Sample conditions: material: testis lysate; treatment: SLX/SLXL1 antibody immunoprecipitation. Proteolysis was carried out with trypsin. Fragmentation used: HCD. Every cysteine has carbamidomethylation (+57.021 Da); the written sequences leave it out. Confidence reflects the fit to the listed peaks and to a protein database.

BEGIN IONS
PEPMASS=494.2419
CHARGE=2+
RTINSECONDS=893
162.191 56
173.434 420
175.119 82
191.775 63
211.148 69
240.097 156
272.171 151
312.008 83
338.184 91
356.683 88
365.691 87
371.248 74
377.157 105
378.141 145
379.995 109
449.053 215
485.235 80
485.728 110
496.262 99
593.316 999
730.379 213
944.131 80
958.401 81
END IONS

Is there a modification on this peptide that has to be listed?
No, nothing to report.

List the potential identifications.
QEHPSHPR
Confidence in the match: confident

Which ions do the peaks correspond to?
175.119 is y1, 240.097 is b2-H2O, 272.171 is y2, 356.683 is y6-H2O^2+, 365.691 is y6^2+, 377.157 is b3-H2O, 378.141 is b3-NH3, 485.235 is p-H2O^2+, 485.728 is p-NH3^2+, 496.262 is y4, 593.316 is y5, 730.379 is y6